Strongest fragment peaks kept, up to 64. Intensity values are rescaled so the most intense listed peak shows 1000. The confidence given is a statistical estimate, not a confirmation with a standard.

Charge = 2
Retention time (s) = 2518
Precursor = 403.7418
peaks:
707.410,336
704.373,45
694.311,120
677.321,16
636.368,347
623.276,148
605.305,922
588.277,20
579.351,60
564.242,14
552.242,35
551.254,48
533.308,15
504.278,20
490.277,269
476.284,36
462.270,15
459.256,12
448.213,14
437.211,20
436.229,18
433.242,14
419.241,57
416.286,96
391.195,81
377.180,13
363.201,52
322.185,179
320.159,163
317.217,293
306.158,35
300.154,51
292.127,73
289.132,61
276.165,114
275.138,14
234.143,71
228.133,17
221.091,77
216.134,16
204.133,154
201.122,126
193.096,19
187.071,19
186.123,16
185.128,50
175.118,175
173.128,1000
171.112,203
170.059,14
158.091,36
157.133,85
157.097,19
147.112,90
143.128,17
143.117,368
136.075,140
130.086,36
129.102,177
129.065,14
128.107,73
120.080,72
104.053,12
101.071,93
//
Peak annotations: y1-H2O = 129.10, y1-NH3 = 130.09, immonium Y = 136.08, a2 = 143.12, y1 = 147.11, b2 = 171.11, y2-H2O = 186.12, y2 = 204.13, b3 = 228.13, int AGY = 292.13, y3 = 317.22, int GYV = 320.16, a4 = 363.20, b4 = 391.20, y4 = 416.29, int GYVL = 433.24, y5 = 579.35, y6 = 636.37, y7 = 707.41
Possible identities:
1. VAGYVLGK, 0.99
PTMs: none; Molecular formula: C38H63N9O10; Monoisotopic mass: 805.4698 Da; Precursor error: -0.9 ppm; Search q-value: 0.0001; Source protein: Peptidyl-tRNA hydrolase (pth, Q9KQ21); Location: 148-155; Residues the ladder does not order: none

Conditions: The biological source of the sample is Vibrio cholerae O1 biovar El Tor str. N16961. Experimental condition: material: cell lysate immunoprecipitate; genotype: wild type with SPA-tagged vcdP over-expression plasmid; treatment: anti-FLAG pull-down; medium: LB; time: mid-log phase. Digestion protease: trypsin. The measurements used Q Exactive Plus as the mass spectrometer and HCD for fragmentation.